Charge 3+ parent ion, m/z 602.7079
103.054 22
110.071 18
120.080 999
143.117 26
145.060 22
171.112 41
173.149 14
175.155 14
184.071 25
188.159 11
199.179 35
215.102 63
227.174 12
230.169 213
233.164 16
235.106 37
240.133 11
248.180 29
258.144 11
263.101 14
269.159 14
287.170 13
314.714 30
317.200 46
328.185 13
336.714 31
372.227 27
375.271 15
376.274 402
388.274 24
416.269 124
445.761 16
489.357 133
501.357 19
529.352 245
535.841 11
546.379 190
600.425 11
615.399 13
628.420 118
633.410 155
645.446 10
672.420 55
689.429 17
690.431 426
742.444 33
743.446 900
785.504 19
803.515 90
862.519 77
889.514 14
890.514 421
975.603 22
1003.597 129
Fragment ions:
120.080	immonium F
743.446	b5+
690.431	y5+
890.514	b6+
376.274	y1+
529.352	b3+
230.169	tag ion
546.379	y3+
633.410	y4+
489.357	y2+
1003.597	b7+
416.269	b2+
628.420	b4+
803.515	y6+
862.519	a6+
215.102	internal-VD
672.420	y5-H2O+
317.200	b1+
171.112	internal-IG
235.106	internal-DF-CO
199.179	internal-LI-CO
336.714	y5-H2O++
143.117	internal-IG-CO
388.274	a2+
145.060	internal-GS
975.603	a7+
501.357	a3+
785.504	y6-H2O+
263.101	internal-DF
615.399	y4-H2O+
328.185	internal-LVD
227.174	internal-LI
600.425	a4+
240.133	internal-IGS-H2O
258.144	internal-IGS
Top hit: [+229.1629]-SVLVDFLIGSGLK[+229.1629]
Confidence: 0.99
Modifications: a TMT 6/10/11-plex tag on the N-terminus and a TMT 6/10/11-plex tag on K13
Share of listed intensity explained: 94%
Bond coverage: 12 of 12
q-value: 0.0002
Species: Mus musculus
Order not shown by the fragments: none

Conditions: The sample material stems from Mus musculus. Primary mouse lung fibroblasts were adapted for two weeks to different temperatures and medium osmolarities to study proteome and phosphoproteome adaptation to changes in water potential. Ten samples (five conditions in duplicate) were TMT-labelled, pooled and fractionated. Conditions of this sample: material: primary lung fibroblasts; tmt channels: control, hypoosmotic, hyperosmotic, low temperature, high temperature (duplicates) mixed in one run. Enzyme: trypsin. The instrument in this experiment was Q Exactive; ions were fragmented by HCD.